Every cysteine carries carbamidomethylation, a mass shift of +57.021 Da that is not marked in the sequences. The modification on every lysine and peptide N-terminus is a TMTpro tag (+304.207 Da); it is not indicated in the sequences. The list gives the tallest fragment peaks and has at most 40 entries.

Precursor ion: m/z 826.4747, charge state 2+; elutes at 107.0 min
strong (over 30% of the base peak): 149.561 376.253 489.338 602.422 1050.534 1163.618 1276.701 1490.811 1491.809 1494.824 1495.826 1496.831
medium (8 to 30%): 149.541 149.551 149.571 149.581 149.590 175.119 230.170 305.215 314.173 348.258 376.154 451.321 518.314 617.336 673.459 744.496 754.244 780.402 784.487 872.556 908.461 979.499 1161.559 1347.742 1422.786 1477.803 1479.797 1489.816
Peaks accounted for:
  175.12 y1
  617.34 y6
  780.40 y7
  908.46 y8
  979.50 y9
  1050.53 y10
  1163.62 y11
  1276.70 y12
  376.25 b1
  489.34 b2
  602.42 b3
  673.46 b4
  744.50 b5
  872.56 b6
  348.26 a1
  305.22 cleaved tag
Call: ALIAAQYSGAQVR
Estimated confidence: confident, 99%
Close rivals: -
Modified residues: only the fixed ones | Chemical formula: C67[13C]7H123N19[15N]2O21 | Calculated mass: 1650.9378 Da | Share of listed intensity explained: 41% | Bonds covered: 8 of 12 | Protein match: Elongation factor 1-gamma (Eef1g, Q9D8N0) | Position in protein: 18-30 | Taxon: Mus musculus | Measured neutral mass: 1650.935 Da | Order not shown by the fragments: S8-V12

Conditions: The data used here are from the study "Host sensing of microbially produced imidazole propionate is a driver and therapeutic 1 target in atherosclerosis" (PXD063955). The sample was prepared from Mus musculus. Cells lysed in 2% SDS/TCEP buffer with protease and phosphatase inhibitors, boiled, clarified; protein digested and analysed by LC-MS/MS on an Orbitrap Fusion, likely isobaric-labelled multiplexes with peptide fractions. Protein cleavage by trypsin. Data were collected with HCD fragmentation on Orbitrap Fusion.